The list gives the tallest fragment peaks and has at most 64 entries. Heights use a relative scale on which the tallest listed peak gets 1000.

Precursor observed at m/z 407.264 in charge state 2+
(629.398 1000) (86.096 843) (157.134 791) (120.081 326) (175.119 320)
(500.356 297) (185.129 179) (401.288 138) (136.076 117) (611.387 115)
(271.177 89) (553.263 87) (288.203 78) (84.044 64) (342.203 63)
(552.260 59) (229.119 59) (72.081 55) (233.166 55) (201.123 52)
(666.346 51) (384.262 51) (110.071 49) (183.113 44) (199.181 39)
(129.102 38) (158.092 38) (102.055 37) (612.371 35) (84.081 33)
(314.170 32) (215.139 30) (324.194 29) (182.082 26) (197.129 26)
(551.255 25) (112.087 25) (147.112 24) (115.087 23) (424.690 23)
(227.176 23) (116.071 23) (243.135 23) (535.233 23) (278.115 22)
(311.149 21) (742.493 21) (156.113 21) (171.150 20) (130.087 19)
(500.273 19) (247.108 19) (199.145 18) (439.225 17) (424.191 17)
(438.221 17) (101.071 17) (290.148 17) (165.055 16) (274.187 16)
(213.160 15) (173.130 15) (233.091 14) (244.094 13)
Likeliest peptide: AIEVLIR 70%; else AIEVLLR 25%
Marked peaks for the leading candidate: {"y1 +R": 175.119, "y2 +I": 288.203, "y3 +L": 401.288, "y4 +V": 500.356, "y5 +E": 629.398, "b2 +AI": 185.129, "b3 +E": 314.170, "y1-NH3": 158.092, "y2-NH3": 271.177, "y3-NH3": 384.262, "y5-H2O": 611.387, "y5-NH3": 612.371, "a2": 157.134, "int(LI-CO)": 199.181, "int(EV-CO)": 201.123, "int(VL)": 213.160, "int(IE-CO)": 215.139, "int(LI)": 227.176, "int(EV)": 229.119, "int(IE)": 243.135, "int(IEV-H2O)": 324.194, "int(IEV)": 342.203, "imm. V": 72.081, "imm. E-H2O": 84.044, "imm. L/I": 86.096, "imm. E": 102.055, "imm. R-NH3": 112.087}

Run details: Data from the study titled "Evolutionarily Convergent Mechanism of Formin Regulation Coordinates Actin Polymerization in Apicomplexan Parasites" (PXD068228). Sample organism: Toxoplasma gondii ME49. Experimental condition: strain: ME49; extract: in-gel tryptic digest. The protein sample was treated with trypsin for digestion. Instrument for these spectra: Orbitrap Eclipse.